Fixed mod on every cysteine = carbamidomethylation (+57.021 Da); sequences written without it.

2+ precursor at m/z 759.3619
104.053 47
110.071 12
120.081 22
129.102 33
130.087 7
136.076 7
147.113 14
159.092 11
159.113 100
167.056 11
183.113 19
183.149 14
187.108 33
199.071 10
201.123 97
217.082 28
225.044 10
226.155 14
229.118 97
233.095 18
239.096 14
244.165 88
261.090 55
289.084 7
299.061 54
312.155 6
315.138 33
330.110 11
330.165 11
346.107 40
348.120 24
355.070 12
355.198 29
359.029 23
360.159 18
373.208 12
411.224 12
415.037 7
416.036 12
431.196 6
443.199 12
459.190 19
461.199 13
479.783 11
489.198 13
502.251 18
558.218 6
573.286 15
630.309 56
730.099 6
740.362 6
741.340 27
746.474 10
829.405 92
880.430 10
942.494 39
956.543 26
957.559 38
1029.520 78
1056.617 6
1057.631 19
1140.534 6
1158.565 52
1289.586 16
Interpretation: N(deam)LMESLAQGAEEPK (very high)
Mods: deamidation on N1
Formula: C63H104N16O25S
Theoretical neutral mass: 1516.7079 Da
Precursor mass error: +0.9 ppm
Bonds covered: 11 of 13
Protein's organism: Homo sapiens
Residues the ladder does not order: N1-L2, A7-Q8
What each peak is: 104.053 (imm M), 129.102 (y(1)-H2O+), 130.087 (y(1)-NH3+), 147.113 (y(1)+), 199.071 (int. ES-H2O), 201.123 (a(2)+), 217.082 (int. ES), 226.155 (y(2)-H2O+), 229.118 (b(2)+), 233.095 (int. ME-CO), 244.165 (y(2)+), 261.090 (int. ME), 312.155 (int. ESL-H2O), 330.110 (int. MES-H2O), 330.165 (int. ESL), 348.120 (int. MES), 355.198 (y(3)-H2O+), 360.159 (b(3)+), 373.208 (y(3)+), 489.198 (b(4)+), 502.251 (y(4)+), 558.218 (b(5)-H2O+), 573.286 (y(5)+), 630.309 (y(6)+), 740.362 (y(7)-H2O+), 741.340 (y(7)-NH3+), 829.405 (y(8)+), 942.494 (y(9)+), 1029.520 (y(10)+), 1158.565 (y(11)+)

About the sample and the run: Species: Homo sapiens. Affinity or immunoprecipitation of ASK complexes from cell lysates, tryptic digestion, stable isotope-labelled peptide standards; size exclusion fractionation; LC-MS/MS on Q Exactive Plus with discovery and parallel reaction monitoring acquisition. The sample: tag: HA. Digested with trypsin. Fragmentation mode: HCD.